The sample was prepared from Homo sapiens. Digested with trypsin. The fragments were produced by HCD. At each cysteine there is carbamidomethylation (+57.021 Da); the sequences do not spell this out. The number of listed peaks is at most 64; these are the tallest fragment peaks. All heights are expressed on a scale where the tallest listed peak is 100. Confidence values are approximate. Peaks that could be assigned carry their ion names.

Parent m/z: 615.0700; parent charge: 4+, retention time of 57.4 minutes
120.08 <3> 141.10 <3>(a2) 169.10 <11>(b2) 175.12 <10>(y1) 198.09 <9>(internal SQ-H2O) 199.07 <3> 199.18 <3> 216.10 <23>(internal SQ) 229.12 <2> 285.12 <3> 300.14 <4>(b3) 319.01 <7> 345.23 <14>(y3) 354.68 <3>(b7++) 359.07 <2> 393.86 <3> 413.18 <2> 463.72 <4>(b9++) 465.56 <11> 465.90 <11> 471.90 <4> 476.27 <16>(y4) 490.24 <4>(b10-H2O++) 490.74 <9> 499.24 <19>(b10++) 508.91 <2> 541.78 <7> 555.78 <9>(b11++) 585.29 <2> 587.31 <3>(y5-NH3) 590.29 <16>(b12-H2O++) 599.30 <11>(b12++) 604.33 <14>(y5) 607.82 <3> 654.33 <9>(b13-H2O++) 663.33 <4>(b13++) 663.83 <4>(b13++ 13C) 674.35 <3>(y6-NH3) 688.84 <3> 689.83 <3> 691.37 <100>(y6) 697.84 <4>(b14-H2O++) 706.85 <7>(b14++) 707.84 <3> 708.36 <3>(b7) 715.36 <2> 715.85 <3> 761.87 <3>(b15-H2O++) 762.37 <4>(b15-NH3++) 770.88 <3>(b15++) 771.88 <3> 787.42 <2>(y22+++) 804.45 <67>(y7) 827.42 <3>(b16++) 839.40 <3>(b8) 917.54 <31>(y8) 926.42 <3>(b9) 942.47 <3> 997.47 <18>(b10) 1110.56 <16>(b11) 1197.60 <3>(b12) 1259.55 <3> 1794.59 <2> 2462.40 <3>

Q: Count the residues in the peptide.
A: It contains 23 residues.

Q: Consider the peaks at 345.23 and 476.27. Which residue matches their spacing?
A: Taking the difference yields 131.04, in agreement with methionine (M), residue mass 131.04.

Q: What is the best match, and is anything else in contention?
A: PAMLASHMSALSQSQLISQMGIR (confidence 0.99)

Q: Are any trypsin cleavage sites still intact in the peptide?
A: No missed sites.

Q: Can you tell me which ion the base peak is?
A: The peak at m/z 691.37 is assigned to y6, which represents the last 6 residues (SQMGIR), charge 1+.

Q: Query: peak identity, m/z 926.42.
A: The annotation at m/z 926.42 is b9, which stands for the first 9 residues (PAMLASHMS), charge 1+.

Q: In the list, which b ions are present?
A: b2, b3, b7, b8, b9, b10, b11, b12, b13, b14, b15 and b16.